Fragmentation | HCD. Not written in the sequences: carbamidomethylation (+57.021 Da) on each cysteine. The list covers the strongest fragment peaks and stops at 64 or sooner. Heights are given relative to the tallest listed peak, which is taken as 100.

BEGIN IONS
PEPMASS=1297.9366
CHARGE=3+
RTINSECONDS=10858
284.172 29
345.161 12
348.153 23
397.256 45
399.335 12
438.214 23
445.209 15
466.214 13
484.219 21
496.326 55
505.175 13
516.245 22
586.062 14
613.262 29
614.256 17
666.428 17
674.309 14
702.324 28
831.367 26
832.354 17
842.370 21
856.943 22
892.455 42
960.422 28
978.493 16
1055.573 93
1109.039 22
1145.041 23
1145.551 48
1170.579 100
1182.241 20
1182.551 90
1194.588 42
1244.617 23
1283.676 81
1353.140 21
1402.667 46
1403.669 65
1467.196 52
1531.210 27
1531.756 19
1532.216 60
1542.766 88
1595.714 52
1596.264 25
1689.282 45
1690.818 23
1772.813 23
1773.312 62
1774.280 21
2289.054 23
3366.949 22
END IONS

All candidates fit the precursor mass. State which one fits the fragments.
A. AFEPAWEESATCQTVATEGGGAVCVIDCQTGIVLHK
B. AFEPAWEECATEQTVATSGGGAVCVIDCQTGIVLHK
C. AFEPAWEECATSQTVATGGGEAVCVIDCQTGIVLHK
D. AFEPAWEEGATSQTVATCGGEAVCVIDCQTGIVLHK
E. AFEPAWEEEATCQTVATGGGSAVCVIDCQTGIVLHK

The answer is D. Matches (b and y ions) = 18 for A, 18 for B, 19 for C, 22 for D and 18 for E.

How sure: firm
Marked peaks:
- 284.17: y2+
- 397.26: y3+
- 496.33: y4+
- 666.43: y6+
- 1055.57: y9+
- 1170.58: y10+
- 1283.68: y11+
- 1542.77: y13+
- 856.94: y15++
- 978.49: y18++
- 1109.04: y20++
- 1244.62: y23++
- 1402.67: y26++
- 1531.21: y29++
- 1595.71: y30++
- 1772.81: y33++
- 348.15: b3+
- 445.21: b4+
- 516.25: b5+
- 702.32: b6+
- 831.37: b7+
- 960.42: b8+
- 484.22: EPAW internal
- 613.26: PAWEE internal
- 1773.31: y33++ isotope